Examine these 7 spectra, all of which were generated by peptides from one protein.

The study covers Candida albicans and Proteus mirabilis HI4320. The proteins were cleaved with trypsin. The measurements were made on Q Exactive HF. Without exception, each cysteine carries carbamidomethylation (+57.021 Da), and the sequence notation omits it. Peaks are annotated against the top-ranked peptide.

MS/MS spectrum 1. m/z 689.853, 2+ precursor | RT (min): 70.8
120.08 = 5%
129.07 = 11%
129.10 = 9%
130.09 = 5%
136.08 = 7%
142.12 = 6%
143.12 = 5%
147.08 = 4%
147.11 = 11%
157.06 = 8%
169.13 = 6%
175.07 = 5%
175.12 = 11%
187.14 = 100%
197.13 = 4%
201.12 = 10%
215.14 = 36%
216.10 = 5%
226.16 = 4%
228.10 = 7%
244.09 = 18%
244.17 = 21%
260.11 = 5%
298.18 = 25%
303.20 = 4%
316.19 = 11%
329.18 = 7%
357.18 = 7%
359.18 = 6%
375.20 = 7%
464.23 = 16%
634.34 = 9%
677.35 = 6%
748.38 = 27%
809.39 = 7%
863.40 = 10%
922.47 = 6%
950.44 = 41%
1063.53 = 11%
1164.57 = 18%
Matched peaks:
  175.12 y1 +R
  464.23 y4 +GMT
  634.34 y6 +GI
  748.38 y7 +N
  863.40 y8 +D
  950.44 y9 +S
  1063.53 y10 +I
  1164.57 y11 +T
  215.14 b2 +TL
  316.19 b3 +T
  197.13 b2-H2O
  298.18 b3-H2O
  187.14 a2
  201.12 internal IS
  359.18 internal GIGM
Proposed peptide: TLTISDNGIGMTR
Conf.: near certain

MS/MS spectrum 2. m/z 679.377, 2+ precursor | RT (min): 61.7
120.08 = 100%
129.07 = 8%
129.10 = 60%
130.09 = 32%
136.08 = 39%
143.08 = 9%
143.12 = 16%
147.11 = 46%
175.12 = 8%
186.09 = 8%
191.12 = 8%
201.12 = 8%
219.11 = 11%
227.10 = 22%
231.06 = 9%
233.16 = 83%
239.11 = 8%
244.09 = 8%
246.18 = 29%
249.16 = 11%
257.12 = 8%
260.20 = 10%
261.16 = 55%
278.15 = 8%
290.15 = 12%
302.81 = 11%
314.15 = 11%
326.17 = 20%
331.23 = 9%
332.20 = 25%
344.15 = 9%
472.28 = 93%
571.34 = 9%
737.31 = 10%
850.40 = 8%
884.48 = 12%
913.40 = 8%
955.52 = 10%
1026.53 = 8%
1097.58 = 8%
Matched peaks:
  147.11 y1 +K
  246.18 y2 +V
  472.28 y4 +PE
  571.34 y5 +V
  884.48 y8 +GQQ
  955.52 y9 +A
  261.16 b2 +LF
  332.20 b3 +A
  129.10 y1-H2O
  130.09 y1-NH3
  233.16 a2
  129.07 internal AG
  143.08 internal AA
  186.09 internal GQ
  191.12 internal FA-CO
  219.11 internal FA
  227.10 internal PE
  257.12 internal QQ
  290.15 internal FAA
  314.15 internal GQQ
  326.17 internal VPE
  120.08 F immonium
Proposed peptide: LFAAAGQQVPEVK
Conf.: near certain

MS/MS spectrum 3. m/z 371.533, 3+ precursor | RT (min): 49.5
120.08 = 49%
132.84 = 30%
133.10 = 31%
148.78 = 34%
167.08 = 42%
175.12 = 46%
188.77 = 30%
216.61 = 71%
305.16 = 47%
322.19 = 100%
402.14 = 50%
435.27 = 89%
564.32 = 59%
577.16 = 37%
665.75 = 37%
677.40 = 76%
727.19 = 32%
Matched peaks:
  175.12 y1 +R
  322.19 y2 +F
  435.27 y3 +L
  564.32 y4 +E
  677.40 y5 +L
  305.16 y2-NH3
  120.08 F immonium
Proposed peptide: NSPHLELFR
Conf.: near certain

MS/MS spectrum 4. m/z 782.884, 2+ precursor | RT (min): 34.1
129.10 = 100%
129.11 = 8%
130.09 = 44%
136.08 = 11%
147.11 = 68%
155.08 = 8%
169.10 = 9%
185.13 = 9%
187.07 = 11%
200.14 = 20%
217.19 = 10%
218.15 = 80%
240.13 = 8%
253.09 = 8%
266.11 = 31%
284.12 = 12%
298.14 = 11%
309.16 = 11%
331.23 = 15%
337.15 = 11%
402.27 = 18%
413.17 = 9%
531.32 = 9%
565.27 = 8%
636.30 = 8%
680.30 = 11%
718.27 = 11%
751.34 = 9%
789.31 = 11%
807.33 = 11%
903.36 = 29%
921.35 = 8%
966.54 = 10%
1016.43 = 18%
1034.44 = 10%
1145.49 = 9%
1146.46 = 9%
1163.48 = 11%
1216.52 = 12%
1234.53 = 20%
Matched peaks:
  147.11 y1 +K
  218.15 y2 +A
  331.23 y3 +I
  402.27 y4 +A
  531.32 y5 +E
  966.54 y9
  187.07 b2 +EG
  284.12 b3 +P
  807.33 b8
  1034.44 b10 +NI
  1163.48 b11 +E
  1234.53 b12 +A
  129.10 y1-H2O
  130.09 y1-NH3
  200.14 y2-H2O
  266.11 b3-H2O
  337.15 b4-H2O
  718.27 b7-H2O
  789.31 b8-H2O
  903.36 b9-H2O
  1016.43 b10-H2O
  1145.49 b11-H2O
  1146.46 b11-NH3
  1216.52 b12-H2O
  155.08 internal GP
  169.10 internal PA
  185.13 internal AI
  253.09 internal DH
  298.14 internal PAE
  413.17 internal PAED
Proposed peptide: EGPAEDHANIEAIAK
Conf.: near certain

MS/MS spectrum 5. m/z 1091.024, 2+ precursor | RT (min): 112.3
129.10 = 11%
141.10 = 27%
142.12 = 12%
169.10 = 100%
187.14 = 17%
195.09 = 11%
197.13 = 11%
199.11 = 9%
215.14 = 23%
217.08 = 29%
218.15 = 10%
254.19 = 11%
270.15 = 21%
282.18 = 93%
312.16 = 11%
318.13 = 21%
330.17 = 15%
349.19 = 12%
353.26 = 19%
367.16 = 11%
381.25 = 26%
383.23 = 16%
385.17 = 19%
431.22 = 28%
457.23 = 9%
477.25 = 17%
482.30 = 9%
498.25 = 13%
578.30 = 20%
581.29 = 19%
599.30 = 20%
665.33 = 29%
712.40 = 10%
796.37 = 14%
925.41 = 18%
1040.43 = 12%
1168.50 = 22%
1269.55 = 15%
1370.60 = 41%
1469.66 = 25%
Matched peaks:
  218.15 y2 +AK
  349.19 y3 +M
  477.25 y4 +Q
  578.30 y5 +T
  665.33 y6 +S
  796.37 y7 +M
  925.41 y8 +E
  1040.43 y9 +D
  1168.50 y11 +GA
  1269.55 y12 +T
  1370.60 y13 +T
  1469.66 y14 +V
  215.14 b2 +LT
  330.17 b3 +D
  431.22 b4 +T
  599.30 b6 +PA
  712.40 b7 +I
  129.10 y1-H2O
  197.13 b2-H2O
  312.16 b3-H2O
  581.29 b6-H2O
  187.14 a2
  141.10 internal PA-CO
  169.10 internal PA
  199.11 internal TP
  217.08 internal TD
  270.15 internal TPA
  282.18 internal PAI
  318.13 internal TDT
  381.25 internal PAIV
  383.23 internal TPAI
  385.17 internal DTPA
  482.30 internal PAIVT
Proposed peptide: LTDTPAIVTTGADEMSTQMAK
Conf.: near certain

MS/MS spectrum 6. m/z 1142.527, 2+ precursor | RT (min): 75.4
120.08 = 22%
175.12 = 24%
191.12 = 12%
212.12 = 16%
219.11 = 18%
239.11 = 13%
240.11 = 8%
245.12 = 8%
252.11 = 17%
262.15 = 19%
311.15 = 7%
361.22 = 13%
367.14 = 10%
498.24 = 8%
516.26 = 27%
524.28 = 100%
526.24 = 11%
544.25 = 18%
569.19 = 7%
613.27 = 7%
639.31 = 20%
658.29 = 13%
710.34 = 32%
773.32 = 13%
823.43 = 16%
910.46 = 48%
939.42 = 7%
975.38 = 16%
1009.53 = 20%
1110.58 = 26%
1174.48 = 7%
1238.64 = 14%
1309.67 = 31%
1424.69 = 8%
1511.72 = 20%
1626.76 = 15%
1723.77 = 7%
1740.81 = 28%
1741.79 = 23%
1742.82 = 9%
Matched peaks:
  175.12 y1 +R
  262.15 y2 +S
  361.22 y3 +V
  524.28 y4 +Y
  639.31 y5 +D
  710.34 y6 +A
  823.43 y7 +L
  910.46 y8 +S
  1009.53 y9 +V
  1110.58 y10 +T
  1238.64 y11 +Q
  1309.67 y12 +A
  1424.69 y13 +D
  1511.72 y14 +S
  1626.76 y15 +D
  1740.81 y16 +N
  939.42 y17 2+ +H
  219.11 b2 +FA
  544.25 b5 +STH
  658.29 b6 +N
  773.32 b7 +D
  975.38 b9 +SD
  1174.48 b11 +AQ
  245.12 y2-NH3
  1723.77 y16-NH3
  526.24 b5-H2O
  191.12 a2
  516.26 a5
  239.11 internal TH
  252.11 internal HN
  367.14 internal HND
  120.08 F immonium
Proposed peptide: FASTHNDSDAQTVSLADYVSR
Conf.: near certain

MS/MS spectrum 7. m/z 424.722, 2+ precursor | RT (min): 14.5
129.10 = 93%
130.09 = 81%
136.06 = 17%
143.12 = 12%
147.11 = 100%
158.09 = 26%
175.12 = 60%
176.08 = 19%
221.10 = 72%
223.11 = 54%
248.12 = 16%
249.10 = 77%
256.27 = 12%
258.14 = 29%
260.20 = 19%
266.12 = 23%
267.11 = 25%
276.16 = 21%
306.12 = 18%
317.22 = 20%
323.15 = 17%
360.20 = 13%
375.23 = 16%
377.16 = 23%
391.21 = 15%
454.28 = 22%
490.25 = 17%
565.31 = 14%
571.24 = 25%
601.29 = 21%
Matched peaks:
  147.11 y1 +K
  260.20 y2 +L
  317.22 y3 +G
  454.28 y4 +H
  360.20 y6 2+ +HQ
  267.11 b2 +EH
  129.10 y1-H2O
  130.09 y1-NH3
  565.31 y5-NH3
  249.10 b2-H2O
  377.16 b3-H2O
  571.24 b5-H2O
  266.12 internal HQ
  323.15 internal QHG
Proposed peptide: EHQHGLK
Conf.: near certain

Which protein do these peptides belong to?
Chaperone protein HtpG (htpG, B4F1Q3, Proteus mirabilis).

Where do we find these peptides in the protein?
TLTISDNGIGMTR (77-89), EHQHGLK (292-298), EGPAEDHANIEAIAK (384-398), FASTHNDSDAQTVSLADYVSR (402-422), NSPHLELFR (443-451), LTDTPAIVTTGADEMSTQMAK (533-553), LFAAAGQQVPEVK (554-566).

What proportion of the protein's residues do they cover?
99 of 627 residues, which is 16%.